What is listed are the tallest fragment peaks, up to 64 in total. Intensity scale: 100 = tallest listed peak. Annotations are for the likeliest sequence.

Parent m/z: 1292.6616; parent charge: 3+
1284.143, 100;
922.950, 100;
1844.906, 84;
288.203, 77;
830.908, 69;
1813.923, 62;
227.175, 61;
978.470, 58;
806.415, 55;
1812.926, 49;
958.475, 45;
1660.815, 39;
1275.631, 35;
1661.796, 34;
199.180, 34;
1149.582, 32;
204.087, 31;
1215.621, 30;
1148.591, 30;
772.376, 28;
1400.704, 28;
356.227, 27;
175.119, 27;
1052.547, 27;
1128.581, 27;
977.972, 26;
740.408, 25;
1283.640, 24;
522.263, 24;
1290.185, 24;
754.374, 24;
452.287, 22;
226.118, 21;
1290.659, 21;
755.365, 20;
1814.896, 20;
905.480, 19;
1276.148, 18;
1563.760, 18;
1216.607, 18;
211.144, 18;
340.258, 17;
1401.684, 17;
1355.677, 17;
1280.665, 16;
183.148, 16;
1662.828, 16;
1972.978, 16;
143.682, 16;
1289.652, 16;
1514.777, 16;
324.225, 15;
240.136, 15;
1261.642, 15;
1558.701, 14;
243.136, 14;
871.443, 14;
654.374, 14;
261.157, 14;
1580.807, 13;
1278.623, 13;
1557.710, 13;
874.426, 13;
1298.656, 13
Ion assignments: {"y1 +R": 175.12, "y2 +L": 288.20, "y6": 740.41, "y7 +M": 871.44, "y8 +S": 958.48, "y10 +GI": 1128.58, "y11 +S": 1215.62, "y13 +GQ": 1400.70, "y14 +Y": 1563.76, "y15 +P": 1660.82, "y15^2": 830.91, "y16^2 +S": 874.43, "y17 +P": 1844.91, "y17^2": 922.95, "y21^2": 1148.59, "y24^2 +GPQ": 1289.65, "b2 +LL": 227.18, "b3 +L": 340.26, "b6 +EGQ": 654.37, "b14": 1298.66, "b15 +G": 1355.68, "b17 +PQ": 1580.81, "y18-18^2": 977.97, "y18-17^2": 978.47, "a2": 199.18, "internal-PL-28": 183.15, "internal-PL": 211.14, "internal-PQ": 226.12, "internal-LE": 243.14, "internal-PLL": 324.23, "internal-QPLL": 452.29}
Top candidate: LLLEGQGESGGGSLGPQPLLQPSPYGQSGISMSHLDLR - 99%
Modified residues: none
Share of listed intensity explained: 53%
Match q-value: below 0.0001
Source protein: Signal transducer and activator of transcription (STAT6, F1MGJ4)
Protein positions: 805-842
Taxon: Bos taurus

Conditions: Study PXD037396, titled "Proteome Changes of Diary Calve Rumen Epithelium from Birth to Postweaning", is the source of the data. The sample is from Bos taurus. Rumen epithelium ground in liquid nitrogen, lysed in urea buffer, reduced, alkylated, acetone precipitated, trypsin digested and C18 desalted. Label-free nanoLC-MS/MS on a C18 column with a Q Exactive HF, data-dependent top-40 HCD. Sample details: strain: Holstein; material: rumen epithelium. Digestion of the proteins employed trypsin. Precursors were fragmented using HCD; instrument: Q Exactive HF.